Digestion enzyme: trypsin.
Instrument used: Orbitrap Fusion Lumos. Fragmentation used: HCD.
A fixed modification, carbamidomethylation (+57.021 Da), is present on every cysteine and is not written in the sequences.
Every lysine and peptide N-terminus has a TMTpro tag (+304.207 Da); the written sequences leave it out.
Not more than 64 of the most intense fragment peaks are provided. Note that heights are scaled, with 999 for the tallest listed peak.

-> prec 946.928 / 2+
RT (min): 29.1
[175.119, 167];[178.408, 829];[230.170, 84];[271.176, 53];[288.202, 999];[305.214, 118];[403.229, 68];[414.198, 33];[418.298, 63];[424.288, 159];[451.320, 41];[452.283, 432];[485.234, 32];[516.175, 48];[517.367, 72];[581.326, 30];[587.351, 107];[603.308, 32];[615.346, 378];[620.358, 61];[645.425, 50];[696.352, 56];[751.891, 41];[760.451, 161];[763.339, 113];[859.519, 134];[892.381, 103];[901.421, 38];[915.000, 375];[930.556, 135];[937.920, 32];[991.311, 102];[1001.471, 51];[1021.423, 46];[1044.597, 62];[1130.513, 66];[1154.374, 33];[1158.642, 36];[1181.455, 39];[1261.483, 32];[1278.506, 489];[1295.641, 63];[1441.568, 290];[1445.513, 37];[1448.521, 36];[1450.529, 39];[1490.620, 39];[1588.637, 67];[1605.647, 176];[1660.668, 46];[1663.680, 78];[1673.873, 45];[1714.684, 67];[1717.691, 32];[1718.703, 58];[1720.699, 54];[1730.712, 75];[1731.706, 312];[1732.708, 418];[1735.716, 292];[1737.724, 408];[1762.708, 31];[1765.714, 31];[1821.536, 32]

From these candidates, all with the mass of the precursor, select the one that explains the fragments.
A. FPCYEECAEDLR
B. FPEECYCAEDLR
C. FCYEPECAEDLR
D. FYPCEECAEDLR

Answer D: FYPCEECAEDLR.

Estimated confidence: 99%
Matched peaks:
175.119 → y1
288.202 → y2
403.229 → y3
603.308 → y5
763.339 → y6
892.381 → y7
1021.423 → y8
1181.455 → y9
1278.506 → y10
1441.568 → y11
452.283 → b1
615.346 → b2
1001.471 → b5
1130.513 → b6
1490.620 → b9
1605.647 → b10
271.176 → y2-NH3
1261.483 → y10-NH3
424.288 → a1
587.351 → a2
937.920 → prec-H2O^2+
516.175 → int PCEE
305.214 → intact tag